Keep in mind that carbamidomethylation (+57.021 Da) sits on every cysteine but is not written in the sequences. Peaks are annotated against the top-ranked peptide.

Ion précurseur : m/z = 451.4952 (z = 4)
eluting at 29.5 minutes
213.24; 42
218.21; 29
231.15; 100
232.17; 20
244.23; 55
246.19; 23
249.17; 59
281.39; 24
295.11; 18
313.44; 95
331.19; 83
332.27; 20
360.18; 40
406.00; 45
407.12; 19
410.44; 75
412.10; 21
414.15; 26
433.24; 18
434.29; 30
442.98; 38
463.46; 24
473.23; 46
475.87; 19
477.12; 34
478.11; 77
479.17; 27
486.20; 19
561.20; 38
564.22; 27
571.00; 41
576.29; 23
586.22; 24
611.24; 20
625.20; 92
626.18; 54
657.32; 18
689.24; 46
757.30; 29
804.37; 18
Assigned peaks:
218.21	y2+
434.29	y4+
477.12	y9++
486.20	y13+++
564.22	y15+++
Peptide: LAYHHVELGVLHSEAK (good, 90%)
Modifications: none
Error: +2.3 ppm
Backbone bonds with an ion: 5 of 15
Protein: Probable ATP-dependent RNA helicase YfmL (yfmL, O34750)
Residues: 261-276
Protein's organism: Bacillus subtilis
Precursor neutral mass: 1801.952 Da
Residues the ladder does not order: A2-Y3, H4-E7, L8-H12, S13-E14, A15-K16

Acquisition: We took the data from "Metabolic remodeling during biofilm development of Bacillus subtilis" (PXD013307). This sample is of Bacillus subtilis subsp. subtilis NCIB 3610 = ATCC 6051 = DSM 10 origin. Recorded for this sample: strain: NCIB 3610; material: pellicle biofilm cells; time: 32 h. Enzyme used for proteolysis: trypsin. MS/MS fragmentation: HCD. Fragment tolerance: 0.5 m/z.